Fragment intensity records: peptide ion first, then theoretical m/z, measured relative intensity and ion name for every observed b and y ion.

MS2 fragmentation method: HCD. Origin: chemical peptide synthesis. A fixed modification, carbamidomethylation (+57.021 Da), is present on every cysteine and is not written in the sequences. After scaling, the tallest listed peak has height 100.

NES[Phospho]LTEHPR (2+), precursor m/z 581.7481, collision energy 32
175.119 11 y1
244.093 31 b2
272.172 97 y2
320.164 6 y5²⁺
376.706 6 y6²⁺
409.231 56 y3
411.091 11 b3
460.205 5 y7²⁺
538.273 39 y4
625.223 2 b5
639.321 100 y5
752.405 76 y6
891.324 3 b7
919.403 19 y7

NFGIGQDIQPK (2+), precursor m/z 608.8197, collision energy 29
147.113 8 y1
244.166 38 y2
262.119 59 b2
319.140 57 b3
372.224 9 y3
432.224 5 b4
449.753 1 y8²⁺
485.308 10 y4
551.798 5 y10²⁺
600.335 15 y5
728.394 9 y6
732.331 2 b7
785.415 100 y7
845.415 2 b8
898.499 21 y8
955.521 99 y9
973.474 3 b9

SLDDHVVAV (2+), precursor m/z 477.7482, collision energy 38
118.086 77 y1
189.123 46 y2
201.123 18 b2
284.622 2 b5²⁺
316.150 2 b3
334.156 4 b6²⁺
431.177 3 b4
568.236 100 b5
667.305 71 b6
754.373 2 y7
766.373 16 b7
837.410 4 b8

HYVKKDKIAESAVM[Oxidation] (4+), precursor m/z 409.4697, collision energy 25
166.053 66 y1
264.650 1 b4²⁺
265.122 3 y2
301.130 16 b2
328.698 4 b5²⁺
338.203 9 b8³⁺
361.882 8 b9³⁺
386.211 3 b6²⁺
400.198 7 b3
404.896 4 b10³⁺
433.907 7 b11³⁺
445.583 2 y12³⁺
450.259 5 b7²⁺
457.586 52 b12³⁺
490.609 15 b13³⁺
506.801 5 b8²⁺
528.293 3 b4
542.319 6 b9²⁺
606.840 9 b10²⁺
650.356 9 b11²⁺
656.388 3 b5
685.875 100 b12²⁺

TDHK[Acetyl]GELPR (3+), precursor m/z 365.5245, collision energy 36
136.589 8 y2²⁺
175.119 75 y1
272.172 100 y2
354.141 10 b3
385.256 29 y3
439.746 5 y7²⁺
514.298 8 y4
524.246 3 b4
571.320 41 y5
581.268 10 b5
710.310 3 b6
741.425 29 y6

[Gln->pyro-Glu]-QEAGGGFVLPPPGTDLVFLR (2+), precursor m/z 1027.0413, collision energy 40
175.119 15 y1
241.082 2 b2
288.203 4 y2
312.119 8 b3
369.140 16 b4
426.162 52 b5
435.271 5 y3
483.183 100 b6
534.340 3 y4
557.816 11 y10²⁺
630.252 11 b7
647.424 26 y5
762.451 3 y6
920.520 4 y8
1017.573 13 y9
1114.625 8 y10
1211.678 40 y11
1324.762 5 y12

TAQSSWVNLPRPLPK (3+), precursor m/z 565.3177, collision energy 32
147.113 3 y1
173.092 56 b2
244.166 44 y2
301.151 11 b3
354.232 3 y6²⁺
410.774 3 y7²⁺
454.302 6 y4
467.795 26 y8²⁺
517.329 55 y9²⁺
610.369 34 y10²⁺
653.885 35 y11²⁺
697.401 90 y12²⁺
707.456 100 y6
761.430 39 y13²⁺
796.949 3 y14²⁺
820.540 23 y7
934.583 79 y8
1033.652 35 y9
1219.731 3 y10
1306.763 6 y11

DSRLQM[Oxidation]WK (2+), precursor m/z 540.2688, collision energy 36
147.113 74 y1
203.066 9 b2
300.659 22 b5²⁺
333.192 52 y2
359.167 26 b3
374.176 9 b6²⁺
472.251 20 b4
480.228 13 y3
482.755 61 y7²⁺
600.310 100 b5
608.286 4 y4
721.370 9 y5
747.345 57 b6
933.425 11 b7

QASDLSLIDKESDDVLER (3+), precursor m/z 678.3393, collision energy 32
175.119 36 y1
200.103 22 b2
287.135 8 b3
304.162 10 y2
402.162 3 b4
417.246 33 y3
515.246 3 b5
516.314 44 y4
545.772 52 y9²⁺
603.286 52 y10²⁺
631.341 53 y5
659.828 59 y11²⁺
715.362 3 b7
716.370 42 y12²⁺
746.368 30 y6
759.886 99 y13²⁺
816.428 37 y14²⁺
833.400 100 y7
865.428 4 b16²⁺
873.941 19 y15²⁺
917.457 56 y16²⁺
943.473 3 b9
952.976 16 y17²⁺
962.443 95 y8
1090.537 27 y9
1205.564 59 y10
1318.649 16 y11
1431.733 1 y12
1518.765 3 y13

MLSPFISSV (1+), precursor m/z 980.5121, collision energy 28
205.118 4 y2
245.132 58 b2
292.150 3 y3
332.164 49 b3
405.234 10 y4
429.217 3 b4
552.303 2 y5
576.285 49 b5
649.356 100 y6
689.369 44 b6
736.388 26 y7
776.401 12 b7
863.433 5 b8

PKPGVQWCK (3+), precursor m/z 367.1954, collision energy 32
147.113 24 y1
226.155 100 b2
240.152 3 b5²⁺
247.115 1 y3²⁺
307.143 61 y2
380.229 5 b4
437.716 6 y7²⁺
493.223 26 y3
501.763 2 y8²⁺
607.356 1 b6
621.281 6 y4
720.350 1 y5
777.371 7 y6
874.424 5 y7

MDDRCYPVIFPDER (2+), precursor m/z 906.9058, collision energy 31
175.119 13 y1
304.162 91 y2
516.241 7 y4
518.203 3 b4
519.213 1 b8²⁺
663.310 7 y5
678.233 2 b5
726.359 28 y11²⁺
776.394 3 y6
783.872 100 y12²⁺
841.297 2 b6
972.515 14 y8
1037.418 3 b8
1135.578 4 y9
1150.502 6 b9
1295.609 4 y10
1297.570 6 b10
1509.650 41 b12
1638.693 4 b13